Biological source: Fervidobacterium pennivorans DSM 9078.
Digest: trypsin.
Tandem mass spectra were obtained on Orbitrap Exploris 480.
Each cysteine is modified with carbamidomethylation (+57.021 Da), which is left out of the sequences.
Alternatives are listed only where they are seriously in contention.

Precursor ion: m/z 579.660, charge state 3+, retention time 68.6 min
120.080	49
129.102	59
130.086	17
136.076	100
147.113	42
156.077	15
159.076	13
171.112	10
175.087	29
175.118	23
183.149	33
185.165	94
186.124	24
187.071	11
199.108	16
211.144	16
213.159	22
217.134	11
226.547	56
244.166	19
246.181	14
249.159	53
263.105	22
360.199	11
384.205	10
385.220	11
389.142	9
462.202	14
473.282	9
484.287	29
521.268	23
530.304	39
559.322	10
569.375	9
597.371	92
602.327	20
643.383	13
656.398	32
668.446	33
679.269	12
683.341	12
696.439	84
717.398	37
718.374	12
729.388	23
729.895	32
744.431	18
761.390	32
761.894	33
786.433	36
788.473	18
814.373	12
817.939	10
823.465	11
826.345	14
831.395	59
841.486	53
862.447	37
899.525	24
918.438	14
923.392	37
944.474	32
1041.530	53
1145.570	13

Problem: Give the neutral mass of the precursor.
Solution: It comes to 1735.958 Da, via (m/z − 1.00728) × 3.

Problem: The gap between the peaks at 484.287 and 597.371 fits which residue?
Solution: Difference 113.084, in line with leucine or isoleucine (L/I) (residue mass 113.084).

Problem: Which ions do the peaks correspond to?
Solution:
597.371 b5
696.439 b6
831.395 y7
1041.530 y9
668.446 a6
944.474 y8
484.287 b4
521.268 y9(2+)
175.118 y1
602.327 y5
814.373 y7-NH3
385.220 b3
559.322 b10-H2O(2+)
569.375 a5

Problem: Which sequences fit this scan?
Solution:
1. RIDVLVPLNDNAIER | firm